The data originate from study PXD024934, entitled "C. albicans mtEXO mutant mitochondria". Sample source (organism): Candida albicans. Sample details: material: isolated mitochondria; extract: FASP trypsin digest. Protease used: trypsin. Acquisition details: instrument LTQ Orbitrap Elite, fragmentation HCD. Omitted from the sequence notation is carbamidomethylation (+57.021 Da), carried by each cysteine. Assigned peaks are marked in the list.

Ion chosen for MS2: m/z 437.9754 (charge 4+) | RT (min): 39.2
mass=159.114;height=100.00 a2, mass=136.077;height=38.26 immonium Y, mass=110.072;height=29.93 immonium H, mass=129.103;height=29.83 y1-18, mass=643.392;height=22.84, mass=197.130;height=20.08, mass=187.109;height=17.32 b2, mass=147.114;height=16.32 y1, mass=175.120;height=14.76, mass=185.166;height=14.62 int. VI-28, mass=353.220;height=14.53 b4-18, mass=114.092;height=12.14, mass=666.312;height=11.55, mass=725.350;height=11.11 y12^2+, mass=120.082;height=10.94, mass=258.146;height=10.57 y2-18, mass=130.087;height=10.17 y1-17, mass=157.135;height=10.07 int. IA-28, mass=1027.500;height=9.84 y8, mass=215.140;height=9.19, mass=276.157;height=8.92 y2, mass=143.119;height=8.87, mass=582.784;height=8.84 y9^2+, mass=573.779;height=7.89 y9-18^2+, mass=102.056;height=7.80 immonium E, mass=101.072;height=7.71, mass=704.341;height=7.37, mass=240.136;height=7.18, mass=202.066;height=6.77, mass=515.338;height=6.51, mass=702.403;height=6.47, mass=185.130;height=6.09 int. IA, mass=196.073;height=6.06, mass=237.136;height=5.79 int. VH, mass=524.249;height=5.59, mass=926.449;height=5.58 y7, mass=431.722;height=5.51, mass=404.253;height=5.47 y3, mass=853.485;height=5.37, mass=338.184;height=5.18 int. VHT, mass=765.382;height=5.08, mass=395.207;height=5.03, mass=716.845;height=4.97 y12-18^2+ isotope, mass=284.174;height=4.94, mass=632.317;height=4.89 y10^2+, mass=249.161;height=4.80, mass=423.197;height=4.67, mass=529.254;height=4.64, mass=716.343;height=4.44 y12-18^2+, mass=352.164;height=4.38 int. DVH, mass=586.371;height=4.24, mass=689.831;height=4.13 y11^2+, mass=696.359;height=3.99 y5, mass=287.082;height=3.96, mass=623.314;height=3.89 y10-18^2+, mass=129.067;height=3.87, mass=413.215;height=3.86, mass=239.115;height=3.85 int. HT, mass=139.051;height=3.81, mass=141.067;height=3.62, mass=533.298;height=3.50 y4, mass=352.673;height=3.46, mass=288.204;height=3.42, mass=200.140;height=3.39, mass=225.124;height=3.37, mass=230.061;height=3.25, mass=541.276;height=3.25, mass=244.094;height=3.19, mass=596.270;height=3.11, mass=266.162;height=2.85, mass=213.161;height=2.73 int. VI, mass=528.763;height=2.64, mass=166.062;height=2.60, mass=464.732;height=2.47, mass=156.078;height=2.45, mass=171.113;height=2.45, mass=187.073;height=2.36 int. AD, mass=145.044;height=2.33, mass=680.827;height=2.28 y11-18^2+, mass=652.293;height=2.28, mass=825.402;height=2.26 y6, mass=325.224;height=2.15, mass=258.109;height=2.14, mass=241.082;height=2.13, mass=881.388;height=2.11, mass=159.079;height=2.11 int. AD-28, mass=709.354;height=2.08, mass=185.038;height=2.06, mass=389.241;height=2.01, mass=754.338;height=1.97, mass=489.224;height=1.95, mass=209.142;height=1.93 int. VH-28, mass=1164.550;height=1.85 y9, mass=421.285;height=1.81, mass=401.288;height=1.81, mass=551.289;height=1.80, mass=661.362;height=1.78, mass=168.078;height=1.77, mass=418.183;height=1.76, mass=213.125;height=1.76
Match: SVIADVHTTEYEKEK
Conf.: firm
Elemental formula: C76H121N19O28
Error: +5.5 ppm
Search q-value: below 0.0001
Protein match: Heat shock protein 60, mitochondrial (HSP60, O74261)
Location: 367-381